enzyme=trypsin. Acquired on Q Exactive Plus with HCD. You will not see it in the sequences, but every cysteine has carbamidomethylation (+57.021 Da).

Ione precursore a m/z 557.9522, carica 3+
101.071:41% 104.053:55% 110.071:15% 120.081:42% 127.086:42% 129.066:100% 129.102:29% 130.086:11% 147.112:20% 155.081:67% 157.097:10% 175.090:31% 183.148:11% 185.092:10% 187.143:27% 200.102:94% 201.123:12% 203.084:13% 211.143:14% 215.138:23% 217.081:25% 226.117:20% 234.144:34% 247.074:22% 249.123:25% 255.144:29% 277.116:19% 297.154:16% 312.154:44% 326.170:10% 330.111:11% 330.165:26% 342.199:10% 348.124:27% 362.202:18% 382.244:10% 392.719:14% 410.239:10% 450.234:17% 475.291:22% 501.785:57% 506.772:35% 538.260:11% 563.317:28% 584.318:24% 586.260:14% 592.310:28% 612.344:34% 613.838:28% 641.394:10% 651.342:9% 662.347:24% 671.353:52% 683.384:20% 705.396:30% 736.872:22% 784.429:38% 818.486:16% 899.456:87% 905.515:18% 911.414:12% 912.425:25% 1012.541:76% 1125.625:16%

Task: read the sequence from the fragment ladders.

Since the precursor at m/z 557.9522 has charge 3+, its neutral mass is 1670.835 Da.

With water plus a proton (19.018) as the starting point, the y ladder from the C-terminus reads:
y1 147.112: +128.094 = K
y2 234.144: +87.032 = S
y3 362.202: +128.058 = Q
y4 475.291: +113.089 = L/I
y5 612.344: +137.053 = H
y6 683.384: +71.040 = A
y7 784.429: +101.045 = T
y8 899.456: +115.027 = D
y9 1012.541: +113.085 = L/I
y10 1125.625: +113.084 = L/I
Going from the last y ion to the whole peptide (MH+): 546.22 = a gap of unknown composition

Starting from a proton (1.007), the b series reads from the N-terminus:
b 129.066: +128.059 = tentatively Q, or A + G, order unknown
b 200.102: +71.036 = A

Given the precursor mass, the b ion at 200.102 and the y ion at 1125.625 break bonds that are 347.12 apart: a gap of unknown composition

Reading, N- to C-terminus: <128.059>A<347.12>LLDTAHLQSK (unresolved stretches are given as masses). L stands for leucine or isoleucine, which have the same mass.

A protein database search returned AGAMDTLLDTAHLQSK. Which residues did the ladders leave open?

AG weighs 128.059, for the gap of 128.059.
MDT weighs 347.115, for the gap of 347.12.
The peptide's calculated mass is 1670.830 Da.

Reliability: high, 99%
Fragment matches: y1 at 147.112 | y2 at 234.144 | y3 at 362.202 | y4 at 475.291 | y5 at 612.344 | y6 at 683.384 | y7 at 784.429 | y7^2 at 392.719 | y8 at 899.456 | y8^2 at 450.234 | y9 at 1012.541 | y9^2 at 506.772 | y10 at 1125.625 | y10^2 at 563.317 | y11^2 at 613.838 | y12^2 at 671.353 | y13^2 at 736.872 | b2 at 129.066 | b3 at 200.102 | y1-H2O at 129.102 | y1-NH3 at 130.086 | y12-H2O^2 at 662.347 | a2 at 101.071 | AM-CO internal at 175.090 | TL-CO internal at 187.143 | AM internal at 203.084 | TL internal at 215.138 | DT internal at 217.081 | MD internal at 247.074 | DTL-H2O internal at 312.154 | MDT-H2O internal at 330.111 | DTL internal at 330.165 | LLD internal at 342.199 | MDT internal at 348.124 | Imm-M at 104.053 | Imm-H at 110.071